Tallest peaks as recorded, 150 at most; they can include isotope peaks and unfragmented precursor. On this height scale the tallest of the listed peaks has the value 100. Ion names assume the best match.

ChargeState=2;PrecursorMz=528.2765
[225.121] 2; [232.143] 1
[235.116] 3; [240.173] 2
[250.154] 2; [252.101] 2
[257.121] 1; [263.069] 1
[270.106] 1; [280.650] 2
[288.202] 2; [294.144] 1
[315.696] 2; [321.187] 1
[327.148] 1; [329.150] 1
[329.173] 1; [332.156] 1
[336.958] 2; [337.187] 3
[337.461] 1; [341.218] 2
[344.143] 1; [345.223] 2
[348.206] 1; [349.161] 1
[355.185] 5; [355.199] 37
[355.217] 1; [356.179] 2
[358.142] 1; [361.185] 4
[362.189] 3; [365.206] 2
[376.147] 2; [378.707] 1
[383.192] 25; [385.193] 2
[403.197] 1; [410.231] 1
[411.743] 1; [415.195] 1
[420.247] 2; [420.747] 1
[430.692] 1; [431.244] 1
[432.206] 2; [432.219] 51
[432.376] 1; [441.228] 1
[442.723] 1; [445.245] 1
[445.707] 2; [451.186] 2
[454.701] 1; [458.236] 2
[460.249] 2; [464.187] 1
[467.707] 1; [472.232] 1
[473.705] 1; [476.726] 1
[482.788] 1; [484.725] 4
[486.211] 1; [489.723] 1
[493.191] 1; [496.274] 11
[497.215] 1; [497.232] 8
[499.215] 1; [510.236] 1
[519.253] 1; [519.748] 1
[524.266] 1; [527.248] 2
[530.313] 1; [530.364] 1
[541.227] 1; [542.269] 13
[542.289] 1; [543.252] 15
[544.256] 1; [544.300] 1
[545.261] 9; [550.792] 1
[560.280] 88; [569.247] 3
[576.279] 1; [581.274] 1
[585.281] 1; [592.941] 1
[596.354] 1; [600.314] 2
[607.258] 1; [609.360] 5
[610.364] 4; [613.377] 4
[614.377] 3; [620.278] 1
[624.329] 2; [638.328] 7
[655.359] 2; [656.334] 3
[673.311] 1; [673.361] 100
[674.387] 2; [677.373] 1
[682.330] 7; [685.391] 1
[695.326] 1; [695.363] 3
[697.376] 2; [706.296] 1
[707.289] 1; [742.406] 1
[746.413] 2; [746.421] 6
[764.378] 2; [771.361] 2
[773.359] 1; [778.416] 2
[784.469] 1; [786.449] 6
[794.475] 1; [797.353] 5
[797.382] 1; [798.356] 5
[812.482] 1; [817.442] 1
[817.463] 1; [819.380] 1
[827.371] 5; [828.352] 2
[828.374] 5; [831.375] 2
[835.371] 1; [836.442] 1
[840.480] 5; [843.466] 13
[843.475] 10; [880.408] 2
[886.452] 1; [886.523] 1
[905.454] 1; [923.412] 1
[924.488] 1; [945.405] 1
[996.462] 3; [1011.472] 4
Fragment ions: y2 +GR (232.14) | y3 +E (361.19) | y4 +A (432.22) | y5 +Q (560.28) | y6 +L (673.36) | y6++ (337.19) | y7 +I (786.45) | b3 +(-17.03)-QSA (270.11) | b4 +I (383.19) | b5 +L (496.27) | b6 +Q (624.33) | b7 +A (695.36) | y4-NH3 (415.20) | y5-H2O (542.27) | y5-NH3 (543.25) | y6-H2O (655.36) | y6-NH3 (656.33) | y8-H2O++ (420.25) | b3-H2O (252.10) | b7-H2O (677.37) | a4 (355.20) | y8-H2O++ isotope (420.75) | y5-NH3 isotope (544.26)
Suggested sequence: (-17.03)-QSAILQAEGR
Confidence in the match: 0.99
PTMs: cyclisation to pyroglutamate on the N-terminus
Chemical formula: C44H74N14O16
Calculated monoisotopic mass: 1054.5407 Da
Share of listed intensity explained: 58%
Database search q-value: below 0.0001
Source protein: Protein QmcA (CCNA_03485, A0A0H3CDE5)
Position in protein: 206-215
Precursor neutral mass: 1054.538 Da
Stretches of unproven order: Q1-A3, G9-R10

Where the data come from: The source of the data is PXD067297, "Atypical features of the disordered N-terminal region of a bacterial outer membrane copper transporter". Source organism: Caulobacter vibrioides NA1000. Conditions of this sample: strain: NA1000; medium: PYE. The proteins were cleaved with trypsin. Spectra from timsTOF Pro.